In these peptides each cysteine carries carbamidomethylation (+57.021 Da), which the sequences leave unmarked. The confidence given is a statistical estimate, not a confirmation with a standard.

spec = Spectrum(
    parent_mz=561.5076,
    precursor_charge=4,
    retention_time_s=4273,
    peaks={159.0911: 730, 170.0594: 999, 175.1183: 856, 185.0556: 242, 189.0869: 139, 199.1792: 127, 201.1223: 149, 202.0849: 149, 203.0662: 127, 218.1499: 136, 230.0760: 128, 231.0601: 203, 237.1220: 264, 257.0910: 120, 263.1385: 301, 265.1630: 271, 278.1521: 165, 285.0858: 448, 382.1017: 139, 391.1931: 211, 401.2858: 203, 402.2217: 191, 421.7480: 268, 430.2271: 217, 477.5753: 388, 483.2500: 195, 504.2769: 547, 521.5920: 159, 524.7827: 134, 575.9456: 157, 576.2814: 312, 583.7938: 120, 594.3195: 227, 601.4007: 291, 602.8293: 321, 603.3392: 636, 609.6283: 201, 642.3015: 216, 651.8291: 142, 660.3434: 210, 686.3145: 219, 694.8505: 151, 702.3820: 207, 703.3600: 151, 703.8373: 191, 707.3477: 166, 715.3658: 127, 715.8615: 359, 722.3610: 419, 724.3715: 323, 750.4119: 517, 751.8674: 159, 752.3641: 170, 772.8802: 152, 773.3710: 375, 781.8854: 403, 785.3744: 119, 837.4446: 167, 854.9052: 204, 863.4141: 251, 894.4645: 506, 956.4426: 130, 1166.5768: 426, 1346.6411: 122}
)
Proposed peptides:
* WDDTYDQDNYLREPTRR | very strong
Modified residues: none; Elemental formula: C96H139N29O34; Calculated mass: 2242.0039 Da; Precursor error: -1.2 ppm; Cleavages seen: 9 of 16; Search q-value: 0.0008; Source protein: GPR158/179 extracellular domain-containing protein (MEDL_55765, A0A8S3UBG0); Residues: 144-160
Labelled peaks:
175.1183	y1 +R
265.1630	y4^2 +PTR
602.8293	y9^2
402.2217	y9^3
660.3434	y10^2 +D
724.3715	y11^2 +Q
483.2500	y11^3
781.8854	y12^2 +D
521.5920	y12^3
863.4141	y13^2 +Y
575.9456	y13^3
609.6283	y14^3 +T
686.3145	y16^3 +DD
594.3195	y9-NH3^2
651.8291	y10-NH3^2
715.3658	y11-H2O^2
715.8615	y11-NH3^2
772.8802	y12-H2O^2
773.3710	y12-NH3^2
854.9052	y13-NH3^2
391.1931	internal-NYL
159.0911	imm. W
576.2814	y13^3 iso1

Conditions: Source species: Mytilus edulis. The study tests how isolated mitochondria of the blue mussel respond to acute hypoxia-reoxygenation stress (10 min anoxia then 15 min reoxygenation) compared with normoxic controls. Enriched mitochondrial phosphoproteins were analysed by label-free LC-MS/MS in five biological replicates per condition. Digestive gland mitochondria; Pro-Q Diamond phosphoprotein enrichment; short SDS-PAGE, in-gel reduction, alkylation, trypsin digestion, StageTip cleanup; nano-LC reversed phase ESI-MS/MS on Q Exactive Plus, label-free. Proteins were digested with trypsin.